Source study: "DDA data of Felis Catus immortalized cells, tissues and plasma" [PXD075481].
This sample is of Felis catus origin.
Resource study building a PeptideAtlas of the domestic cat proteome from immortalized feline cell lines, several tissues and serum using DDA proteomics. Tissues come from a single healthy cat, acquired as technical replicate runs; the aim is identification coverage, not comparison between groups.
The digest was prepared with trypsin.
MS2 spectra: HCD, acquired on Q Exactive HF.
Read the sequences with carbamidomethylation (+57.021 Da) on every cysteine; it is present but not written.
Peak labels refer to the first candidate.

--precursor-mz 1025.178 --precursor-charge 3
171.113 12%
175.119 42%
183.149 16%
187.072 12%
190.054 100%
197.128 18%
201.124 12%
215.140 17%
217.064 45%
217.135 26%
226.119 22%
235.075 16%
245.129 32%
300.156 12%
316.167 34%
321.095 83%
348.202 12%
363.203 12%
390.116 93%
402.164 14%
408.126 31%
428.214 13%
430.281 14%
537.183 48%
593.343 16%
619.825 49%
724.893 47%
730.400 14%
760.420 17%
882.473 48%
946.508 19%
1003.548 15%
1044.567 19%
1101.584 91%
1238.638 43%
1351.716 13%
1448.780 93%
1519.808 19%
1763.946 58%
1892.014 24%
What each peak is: 175.119 y1 +R, 430.281 y4 +ALA, 593.343 y5 +Y, 730.400 y6 +H, 1044.567 y10, 1101.584 y11 +G, 1238.638 y12 +H, 619.825 y12²⁺, 1351.716 y13 +L, 1448.780 y14 +P, 724.893 y14²⁺, 1519.808 y15 +A, 760.420 y15²⁺, 1763.946 y17 +PF, 882.473 y17²⁺, 1892.014 y19 +GA, 946.508 y19²⁺, 190.054 b1 +(+42.01)-M(+15.99), 321.095 b2 +M, 408.126 b3 +S, 390.116 b3-H2O, 537.183 b4-H2O, 171.113 internal-LG, 187.072 internal-AD, 201.124 internal-SL, 217.135 internal-PF-CO, 226.119 internal-GAP, 245.129 internal-PF, 300.156 internal-DAL, 316.167 internal-APF, 348.202 internal-PLH
Best candidate: (+42.01)-M(+15.99)MSFSGADALLGAPFAPLHGGGSLHYALAR [more likely than not, 80%] / (+42.01)-MM(+15.99)SFSGADALLGAPFAPLHGGGSLHYALAR [less likely, 15%]
Too few site-determining ions to place the modification firmly.
Protein's organism: Felis catus
Measured neutral mass: 3072.512 Da